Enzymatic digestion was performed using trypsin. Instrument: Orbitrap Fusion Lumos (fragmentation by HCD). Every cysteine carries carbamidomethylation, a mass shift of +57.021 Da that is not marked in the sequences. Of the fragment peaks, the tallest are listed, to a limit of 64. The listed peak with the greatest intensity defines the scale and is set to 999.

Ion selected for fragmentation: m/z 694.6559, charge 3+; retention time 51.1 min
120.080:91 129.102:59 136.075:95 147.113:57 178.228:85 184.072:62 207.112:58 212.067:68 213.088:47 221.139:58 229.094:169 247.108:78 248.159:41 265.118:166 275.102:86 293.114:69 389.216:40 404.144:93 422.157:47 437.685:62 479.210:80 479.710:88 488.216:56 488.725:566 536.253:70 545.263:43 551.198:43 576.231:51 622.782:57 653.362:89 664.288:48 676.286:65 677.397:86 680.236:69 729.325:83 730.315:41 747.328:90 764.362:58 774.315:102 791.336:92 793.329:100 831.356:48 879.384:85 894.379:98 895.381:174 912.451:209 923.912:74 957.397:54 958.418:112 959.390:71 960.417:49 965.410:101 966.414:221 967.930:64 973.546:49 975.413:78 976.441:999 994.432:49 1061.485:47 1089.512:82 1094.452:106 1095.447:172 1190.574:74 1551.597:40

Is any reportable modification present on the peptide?
Yes, the following: oxidation on M15.

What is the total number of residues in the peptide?
A total of 18 residues.

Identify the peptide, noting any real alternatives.
NNPSTNYTTLPDEVM(+15.99)NQK [0.99]

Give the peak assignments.
147.11 -> y1, 389.22 -> y3, 536.25 -> y4, 764.36 -> y6, 879.38 -> y7, 976.44 -> y8, 488.73 -> y8^2, 1089.51 -> y9, 545.26 -> y9^2, 1190.57 -> y10, 229.09 -> b2, 791.34 -> b7, 129.10 -> y1-H2O, 747.33 -> y6-NH3, 958.42 -> y8-H2O, 212.07 -> b2-NH3, 774.32 -> b7-NH3, 975.41 -> b9-H2O, 213.09 -> internal PD, 247.11 -> internal YT-H2O, 265.12 -> internal YT, 136.08 -> imm(Y)

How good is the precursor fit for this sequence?
Theoretical m/z = 694.6530, thus error = +4.2 ppm.

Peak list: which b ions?
b2 and b7.

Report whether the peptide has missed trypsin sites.
The peptide contains none.

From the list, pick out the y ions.
y1, y3, y4, y6, y7, y8, y9 and y10.